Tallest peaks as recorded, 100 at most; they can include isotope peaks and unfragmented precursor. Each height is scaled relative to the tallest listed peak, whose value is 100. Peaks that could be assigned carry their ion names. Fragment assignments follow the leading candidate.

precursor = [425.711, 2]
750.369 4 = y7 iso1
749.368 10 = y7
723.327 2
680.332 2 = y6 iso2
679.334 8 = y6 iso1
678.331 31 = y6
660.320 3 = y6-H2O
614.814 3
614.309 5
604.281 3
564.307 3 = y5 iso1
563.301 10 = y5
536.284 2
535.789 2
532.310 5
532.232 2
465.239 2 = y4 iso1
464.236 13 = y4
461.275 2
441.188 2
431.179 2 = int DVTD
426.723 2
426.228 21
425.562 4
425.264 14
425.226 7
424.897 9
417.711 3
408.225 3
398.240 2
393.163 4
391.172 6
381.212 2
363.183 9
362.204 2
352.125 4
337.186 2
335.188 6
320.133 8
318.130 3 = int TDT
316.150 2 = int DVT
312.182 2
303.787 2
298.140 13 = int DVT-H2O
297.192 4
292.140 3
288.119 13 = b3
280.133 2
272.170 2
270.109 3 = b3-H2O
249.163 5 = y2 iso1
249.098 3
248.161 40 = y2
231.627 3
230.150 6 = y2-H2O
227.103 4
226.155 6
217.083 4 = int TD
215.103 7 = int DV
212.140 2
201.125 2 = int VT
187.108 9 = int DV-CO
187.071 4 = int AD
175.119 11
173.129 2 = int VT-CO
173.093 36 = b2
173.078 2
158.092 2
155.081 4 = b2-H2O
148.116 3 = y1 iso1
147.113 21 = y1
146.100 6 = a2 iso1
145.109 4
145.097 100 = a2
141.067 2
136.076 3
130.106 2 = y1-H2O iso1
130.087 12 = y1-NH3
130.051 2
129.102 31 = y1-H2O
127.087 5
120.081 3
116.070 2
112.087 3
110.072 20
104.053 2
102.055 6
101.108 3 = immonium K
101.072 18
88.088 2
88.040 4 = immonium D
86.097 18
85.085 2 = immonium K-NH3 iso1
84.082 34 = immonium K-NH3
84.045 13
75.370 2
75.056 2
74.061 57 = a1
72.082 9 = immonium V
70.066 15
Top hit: TADVTDTK
Conf.: almost certain
Modifications: none | Formula: C34H59N9O16 | Matched intensity: 63% | Cleavages seen: 6 of 7 | Stretches of unproven order: T5-D6

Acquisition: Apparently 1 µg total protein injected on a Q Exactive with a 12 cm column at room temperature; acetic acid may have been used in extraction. Protein cleavage by trypsin. Peptide fragmentation: HCD.